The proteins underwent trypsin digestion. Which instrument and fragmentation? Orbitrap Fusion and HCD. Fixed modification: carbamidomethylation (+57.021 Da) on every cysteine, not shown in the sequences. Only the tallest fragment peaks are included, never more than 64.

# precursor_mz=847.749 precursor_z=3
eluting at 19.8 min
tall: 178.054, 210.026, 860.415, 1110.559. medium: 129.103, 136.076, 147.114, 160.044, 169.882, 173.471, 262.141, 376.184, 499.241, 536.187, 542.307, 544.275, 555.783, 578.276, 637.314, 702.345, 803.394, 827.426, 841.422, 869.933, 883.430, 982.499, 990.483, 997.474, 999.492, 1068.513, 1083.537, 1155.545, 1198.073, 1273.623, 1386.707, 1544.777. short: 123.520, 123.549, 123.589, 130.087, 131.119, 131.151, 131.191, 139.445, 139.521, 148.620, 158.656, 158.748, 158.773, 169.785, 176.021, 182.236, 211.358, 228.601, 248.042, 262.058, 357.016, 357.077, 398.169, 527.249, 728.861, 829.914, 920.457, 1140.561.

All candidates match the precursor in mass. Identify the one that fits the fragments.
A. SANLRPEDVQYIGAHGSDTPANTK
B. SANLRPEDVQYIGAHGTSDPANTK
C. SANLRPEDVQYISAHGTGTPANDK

Candidate C.

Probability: 0.99
Peak assignments: y1-H2O = 129.103, y1-NH3 = 130.087, immonium Y = 136.076, y1 = 147.114, y2 = 262.141, y3 = 376.184, int. PAND = 398.169, y10²⁺ = 499.241, y5-NH3 = 527.249, b5 = 542.307, y5 = 544.275, b10²⁺ = 555.783, y12²⁺ = 578.276, b11²⁺ = 637.314, y7 = 702.345, b13-NH3²⁺ = 728.861, y8 = 803.394, y16²⁺ = 829.914, b15²⁺ = 841.422, y9 = 860.415, b16²⁺ = 869.933, b8 = 883.430, b17²⁺ = 920.457, b9 = 982.499, b19-H2O²⁺ = 990.483, y10 = 997.474, b19²⁺ = 999.492, y11 = 1068.513, b21²⁺ = 1083.537, b10 = 1110.559, b22²⁺ = 1140.561, y12 = 1155.545, b23²⁺ = 1198.073, b11 = 1273.623, b12 = 1386.707, b14 = 1544.777